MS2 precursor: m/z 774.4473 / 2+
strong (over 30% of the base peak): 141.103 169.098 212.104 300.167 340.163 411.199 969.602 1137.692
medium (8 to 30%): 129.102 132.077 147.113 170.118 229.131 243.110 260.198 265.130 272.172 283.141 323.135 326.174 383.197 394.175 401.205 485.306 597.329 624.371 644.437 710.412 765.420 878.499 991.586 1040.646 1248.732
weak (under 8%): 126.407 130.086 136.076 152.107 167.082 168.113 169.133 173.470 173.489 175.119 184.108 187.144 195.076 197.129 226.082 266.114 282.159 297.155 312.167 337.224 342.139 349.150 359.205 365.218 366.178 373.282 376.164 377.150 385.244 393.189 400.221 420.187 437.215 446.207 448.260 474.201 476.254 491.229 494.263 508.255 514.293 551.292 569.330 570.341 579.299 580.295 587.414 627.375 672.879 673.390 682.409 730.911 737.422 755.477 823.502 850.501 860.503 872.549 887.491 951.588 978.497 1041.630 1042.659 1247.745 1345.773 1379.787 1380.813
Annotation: {"1137.692": "y10", "969.602": "y8", "340.163": "internal-PNQ", "411.199": "b4", "141.103": "a2", "212.104": "internal-PN", "169.098": "b2", "644.437": "y5", "283.141": "b3", "710.412": "internal-PVEGK[hydroxyisobutyryl]L", "383.197": "internal-PVEG", "1040.646": "y9", "597.329": "internal-PVEGK[hydroxyisobutyryl]", "147.113": "y1", "243.110": "internal-NQ", "260.198": "y2", "485.306": "y8^2", "326.174": "internal-PVE", "1248.732": "y11-NH3", "265.130": "b3-H2O", "129.102": "y1-H2O", "401.205": "internal-EGK[hydroxyisobutyryl]", "394.175": "b4-NH3", "624.371": "y11-H2O^2", "494.263": "internal-PAPVE", "169.133": "internal-PV-CO", "385.244": "internal-GK[hydroxyisobutyryl]L", "1379.787": "y12", "587.414": "y4", "365.218": "internal-PAPV", "197.129": "internal-PV", "872.549": "y7", "373.282": "y3", "266.114": "b3-NH3", "514.293": "internal-EGK[hydroxyisobutyryl]L", "491.229": "b5-NH3", "184.108": "internal-PN-CO", "130.086": "y1-NH3", "393.189": "b4-H2O", "437.215": "internal-PNQP", "508.255": "b5", "297.155": "internal-QPA", "1247.745": "y11-H2O", "951.588": "y8-H2O", "755.477": "y6-H2O"}
Likeliest peptide: APNQPAPVEGK[hydroxyisobutyryl]LIK
Certainty: highly likely, 90%
Mods: hydroxyisobutyrylation on K11
Matched intensity: 66%
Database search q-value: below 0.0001
Source protein: Reticulon-1 (Rtn1, Q8K0T0)
Residues: 238-251
Residues the ladder does not order: A1-P2, V8-E9

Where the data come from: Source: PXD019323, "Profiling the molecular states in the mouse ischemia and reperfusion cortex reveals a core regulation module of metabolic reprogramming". This one is from Mus musculus. Proteins were cut into peptides with trypsin. The spectra come from Q Exactive Plus, and fragmentation was by HCD.